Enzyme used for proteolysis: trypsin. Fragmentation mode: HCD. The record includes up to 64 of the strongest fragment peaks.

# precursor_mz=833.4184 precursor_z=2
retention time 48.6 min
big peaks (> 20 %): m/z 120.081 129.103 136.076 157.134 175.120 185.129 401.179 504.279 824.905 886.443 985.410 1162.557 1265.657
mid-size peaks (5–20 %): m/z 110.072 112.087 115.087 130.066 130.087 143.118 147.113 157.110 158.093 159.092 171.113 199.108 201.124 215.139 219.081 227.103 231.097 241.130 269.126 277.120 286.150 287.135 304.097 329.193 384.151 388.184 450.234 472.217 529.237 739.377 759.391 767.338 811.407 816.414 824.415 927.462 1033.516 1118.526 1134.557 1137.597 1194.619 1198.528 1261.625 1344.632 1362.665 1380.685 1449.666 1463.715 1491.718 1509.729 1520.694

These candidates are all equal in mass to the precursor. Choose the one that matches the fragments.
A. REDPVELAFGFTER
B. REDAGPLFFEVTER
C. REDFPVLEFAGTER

B; REDAGPLFFEVTER.

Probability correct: 99%
Ion assignments: y1 = 175.120, y4 = 504.279, y7 = 927.462, y9 = 1137.597, y10 = 1194.619, y11 = 1265.657, y12 = 1380.685, y13 = 1509.729, b2 = 286.150, b3 = 401.179, b4 = 472.217, b5 = 529.237, b7 = 739.377, b8 = 886.443, b9 = 1033.516, b10 = 1162.557, b11 = 1261.625, b12 = 1362.665, b13 = 1491.718, y1-18 = 157.110, y1-17 = 158.093, y2-17 = 287.135, y3-17 = 388.184, b2-17 = 269.126, b3-17 = 384.151, a10 = 1134.557, a13 = 1463.715, precursor-18^2+ = 824.415, precursor-17^2+ = 824.905, VT internal = 201.124, TE internal = 231.097, FE internal = 277.120, immonium R-17 = 112.087, immonium F = 120.081
Probably mixed in: DMGYNVSMMADSTSR/2 at m/z 832.84, with b3 = 304.097, y4 = 450.234, y7 = 767.338, y9 = 985.410, y11 = 1198.528